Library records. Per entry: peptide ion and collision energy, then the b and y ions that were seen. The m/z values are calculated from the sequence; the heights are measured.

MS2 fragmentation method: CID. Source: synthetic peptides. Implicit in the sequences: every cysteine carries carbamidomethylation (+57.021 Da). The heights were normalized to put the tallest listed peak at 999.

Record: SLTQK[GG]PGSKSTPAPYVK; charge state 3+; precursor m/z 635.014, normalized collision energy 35
201.123 68 b2
302.171 55 b3
337.697 55 y6^2+
430.230 14 b4
495.785 55 y9^2+
506.297 123 y4
521.288 55 b9^2+
539.301 27 y10^2+
564.804 55 b10^2+
577.334 41 y5
615.328 328 b11^2+
616.338 876 y12^2+
672.367 192 b5
674.387 671 y6
699.373 27 b13^2+
737.407 356 y13^2+
769.420 14 b6
775.435 82 y7
801.436 547 y14^2+
826.442 14 b7
829.431 41 b15^2+
851.960 999 y15^2+
862.467 164 y8
878.965 41 b16^2+
913.474 27 b8
1231.668 27 y12

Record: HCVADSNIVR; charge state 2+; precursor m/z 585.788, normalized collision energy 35
175.119 20 y1
274.187 20 y2
298.097 420 b2
387.271 10 y3
397.165 110 b3
468.202 60 b4
501.314 30 y4
517.258 150 y9^2+
588.346 40 y5
703.373 150 y6
774.410 669 y7
784.304 20 b7
873.479 999 y8
897.388 30 b8
996.457 60 b9
1033.510 460 y9

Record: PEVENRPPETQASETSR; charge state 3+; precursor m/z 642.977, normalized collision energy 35
227.103 70 b2
326.171 30 b3
363.199 20 y3
455.214 20 b4
524.757 20 b9^2+
575.280 10 b10^2+
579.273 50 y5
601.786 60 y11^2+
650.310 40 y6
674.828 20 b12^2+
679.837 40 y12^2+
725.358 30 b6
736.858 210 y13^2+
778.369 20 y7
782.866 10 b14^2+
801.379 340 y14^2+
833.389 10 b15^2+
850.914 999 y15^2+
879.417 30 y8
915.435 220 y16^2+
1202.565 10 y11

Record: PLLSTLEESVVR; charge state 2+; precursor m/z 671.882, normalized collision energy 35
211.144 270 b2
274.187 50 y2
324.228 280 b3
359.690 10 y6^2+
373.256 90 y3
411.260 130 b4
460.288 280 y4
466.756 20 y8^2+
510.272 20 y9^2+
512.308 80 b5
566.814 30 y10^2+
589.330 380 y5
623.356 50 y11^2+
625.392 200 b6
718.373 749 y6
754.435 110 b7
831.457 519 y7
883.477 110 b8
932.505 509 y8
970.509 60 b9
1019.537 999 y9
1069.578 20 b10
1132.621 999 y10
1168.646 60 b11
1245.705 80 y11

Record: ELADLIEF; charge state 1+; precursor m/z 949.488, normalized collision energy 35
429.198 70 b4
521.297 20 y4
542.282 410 b5
636.324 50 y5
655.366 999 b6
707.361 40 y6
784.409 939 b7